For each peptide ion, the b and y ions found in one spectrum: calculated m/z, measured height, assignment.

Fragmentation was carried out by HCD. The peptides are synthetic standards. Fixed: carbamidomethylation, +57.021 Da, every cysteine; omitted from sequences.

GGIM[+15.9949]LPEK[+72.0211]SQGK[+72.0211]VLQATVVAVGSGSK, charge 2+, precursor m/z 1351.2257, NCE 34
147.113 4 y1
228.134 36 b3
234.145 8 y2
291.166 14 y3
375.170 62 b4
378.198 18 y4
435.220 100 y5
488.254 19 b5
534.288 50 y6
605.325 91 y7
704.394 51 y8
714.349 5 b7
803.462 19 y9
904.510 25 y10
914.465 12 b8
975.547 42 y11
1103.605 28 y12
1107.602 9 y21++
1216.690 33 y13
1315.758 28 y14
1572.896 25 y16
1700.954 4 y17
1787.986 18 y18

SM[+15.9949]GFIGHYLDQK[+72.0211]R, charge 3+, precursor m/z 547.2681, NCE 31
175.119 97 y1
235.075 19 b2
252.150 6 y3++
373.668 5 b7++
375.235 92 y2
439.165 3 b4
447.738 2 y6++
503.294 40 y3
511.742 1 b9++
544.778 41 y8++
552.249 1 b5
569.255 8 b10++
601.320 53 y9++
618.321 40 y4
674.854 7 y10++
703.365 100 y11++
731.405 23 y5
894.468 46 y6
1022.476 3 b9
1031.527 8 y7
1088.548 28 y8

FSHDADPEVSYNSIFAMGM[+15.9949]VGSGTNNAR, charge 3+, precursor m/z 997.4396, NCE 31
175.119 18 y1
246.156 10 y2
360.199 12 y3
372.167 7 b3
388.686 1 y8++
438.220 1 y9++
450.180 4 b8++
474.242 11 y4
487.194 6 b4
499.714 3 b9++
511.738 2 y10++
540.249 3 y11++
543.230 7 b10++
558.231 13 b5
575.290 10 y5
605.769 3 y12++
624.762 1 b11++
632.311 41 y6
641.287 2 y13++
673.258 51 b6
681.784 2 b12++
714.822 1 y14++
719.343 30 y7
725.299 14 b13++
770.310 3 b7
776.365 100 y8
781.842 7 b14++
855.376 6 b15++
875.433 43 y9
890.894 4 b16++
899.353 19 b8
956.415 1 b17++
984.925 1 b18++
1022.468 7 y10
1079.490 52 y11
1085.453 14 b10
1136.488 1 b21++
1210.530 26 y12
1248.517 8 b11
1281.567 15 y13
1362.560 5 b12
1408.600 3 b27++
1428.636 16 y14
1449.592 9 b13
1541.720 3 y15
1562.676 3 b14
1628.752 1 y16
1709.744 1 b15
1742.795 1 y17
1905.858 1 y18

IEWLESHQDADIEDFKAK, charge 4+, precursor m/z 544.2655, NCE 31
147.113 39 y1
218.150 18 y2
243.134 100 b2
304.674 9 y5++
346.182 2 y9+++
346.245 6 y3
425.737 8 y7++
429.213 9 b3
483.251 9 y8++
493.313 26 y4
512.248 12 b8++
518.769 2 y9++
542.297 3 b4
569.762 1 b9++
576.283 7 y10++
582.616 6 y15+++
605.280 13 b10++
608.340 43 y5
644.643 8 y16+++
662.794 8 b11++
671.340 2 b5
708.841 17 y12++
737.383 50 y6
752.357 14 y13++
816.879 20 y14++
841.371 1 b14++
850.467 12 y7
873.421 28 y15++
965.494 13 y8
1023.489 1 b8
1036.531 3 y9
1151.558 7 y10
1279.616 5 y11
1324.580 3 b11

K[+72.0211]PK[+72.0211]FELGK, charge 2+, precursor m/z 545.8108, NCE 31
147.113 24 y1
204.134 67 y2
298.176 30 b2
317.218 33 y3
387.705 1 b5++
397.226 1 y6++
445.753 80 y7++
446.261 48 y4
472.758 1 b7++
498.292 26 b3
593.329 25 y5
645.361 8 b4
774.403 23 b5
793.445 36 y6
887.487 21 b6
890.498 100 y7
944.509 5 b7

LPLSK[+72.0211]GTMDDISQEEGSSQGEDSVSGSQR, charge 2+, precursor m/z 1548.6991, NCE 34
175.119 30 y1
211.144 27 b2
324.228 15 b3
411.260 19 b4
447.231 22 y4
534.263 78 y5
611.376 23 b5
633.331 21 y6
720.363 100 y7
964.433 17 y9
1021.454 56 y10
1130.540 32 b10
1236.545 16 y12
1380.599 42 y14
1509.641 19 y15
1853.774 20 y18

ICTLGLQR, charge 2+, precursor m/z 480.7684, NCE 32
175.119 16 y1
274.122 21 b2
293.687 3 y5++
303.178 6 y2
375.170 5 b3
416.262 6 y3
424.226 8 y7++
473.283 40 y4
545.275 2 b5
586.367 30 y5
687.415 100 y6
786.418 3 b7
847.445 43 y7

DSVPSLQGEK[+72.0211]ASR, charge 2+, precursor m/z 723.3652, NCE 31
175.119 5 y1
203.066 14 b2
262.151 5 y2
302.135 5 b3
333.188 5 y3
360.188 1 y6++
399.187 1 b4
424.217 3 y7++
480.759 3 y8++
486.219 1 b5
524.275 1 y9++
533.304 7 y4
572.801 100 y10++
599.304 1 b6
622.336 4 y11++
636.309 1 b12++
662.347 5 y5
719.368 41 y6
727.362 1 b7
847.427 28 y7
960.511 15 y8
1047.543 21 y9
1144.596 81 y10
1243.664 1 y11

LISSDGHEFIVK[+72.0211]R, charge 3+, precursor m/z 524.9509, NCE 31
175.119 100 y1
227.175 13 b2
375.235 28 y2
420.198 1 b8++
474.303 13 y3
500.782 7 y7++
529.293 17 y8++
586.807 39 y9++
587.388 16 y4
630.323 14 y10++
673.839 49 y11++
710.347 1 b7
730.381 13 y12++
734.456 24 y5
863.499 23 y6
1000.557 2 y7
1172.606 2 y9

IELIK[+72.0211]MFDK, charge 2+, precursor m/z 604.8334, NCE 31
147.113 15 y1
243.134 100 b2
262.140 16 y2
335.213 10 b5++
356.218 27 b3
409.208 14 y3
483.770 4 y7++
540.249 24 y4
548.291 5 y8++
740.365 48 y5
853.449 27 y6
966.533 77 y7
1095.575 9 y8